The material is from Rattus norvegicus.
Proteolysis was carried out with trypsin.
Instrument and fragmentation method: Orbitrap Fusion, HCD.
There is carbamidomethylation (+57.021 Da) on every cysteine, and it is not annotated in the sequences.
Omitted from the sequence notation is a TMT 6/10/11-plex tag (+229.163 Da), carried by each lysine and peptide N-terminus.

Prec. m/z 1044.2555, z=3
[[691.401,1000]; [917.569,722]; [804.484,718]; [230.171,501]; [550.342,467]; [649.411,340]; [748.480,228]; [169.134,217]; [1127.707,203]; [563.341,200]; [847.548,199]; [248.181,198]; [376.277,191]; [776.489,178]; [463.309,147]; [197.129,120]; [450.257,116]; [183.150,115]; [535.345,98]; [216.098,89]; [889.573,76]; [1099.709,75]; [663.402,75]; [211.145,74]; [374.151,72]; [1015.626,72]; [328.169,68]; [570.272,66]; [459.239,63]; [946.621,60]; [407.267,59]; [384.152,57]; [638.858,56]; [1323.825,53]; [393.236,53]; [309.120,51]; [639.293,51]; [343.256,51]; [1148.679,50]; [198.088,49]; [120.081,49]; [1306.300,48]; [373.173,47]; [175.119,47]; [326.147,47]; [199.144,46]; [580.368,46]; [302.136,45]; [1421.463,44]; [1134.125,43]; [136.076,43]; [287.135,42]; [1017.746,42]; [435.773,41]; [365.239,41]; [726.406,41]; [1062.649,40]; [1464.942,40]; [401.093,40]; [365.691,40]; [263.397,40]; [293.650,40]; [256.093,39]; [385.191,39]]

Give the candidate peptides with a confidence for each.
1. YGIQILPLPVMGGQSQASDVVVVSSK (near certain)

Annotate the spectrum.
136.08 -> Y immonium; 169.13 -> internal-PV-CO; 183.15 -> internal-LP-CO; 197.13 -> internal-PV; 198.09 -> internal-QS-H2O; 199.14 -> internal-VV; 211.15 -> internal-LP; 216.10 -> internal-QS; 230.17 -> tag ion; 287.14 -> internal-SQA; 302.14 -> internal-SDV; 328.17 -> internal-PVM; 365.24 -> a1; 373.17 -> internal-ASDV; 374.15 -> internal-MGGQ; 376.28 -> y1; 385.19 -> internal-PVMG; 393.24 -> b1; 407.27 -> internal-PLPV; 450.26 -> b2; 463.31 -> y2; 535.35 -> a3; 550.34 -> y3; 563.34 -> b3; 570.27 -> internal-PVMGGQ; 649.41 -> y4; 663.40 -> a4; 691.40 -> b4; 748.48 -> y5; 776.49 -> a5; 804.48 -> b5; 847.55 -> y6; 889.57 -> a6; 917.57 -> b6; 946.62 -> y7; 1099.71 -> a8; 1127.71 -> b8; 1148.68 -> y9; 1323.83 -> b10

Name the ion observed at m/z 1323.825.
That peak, m/z 1323.825, is b10: the first 10 residues (YGIQILPLPV), charge 1+.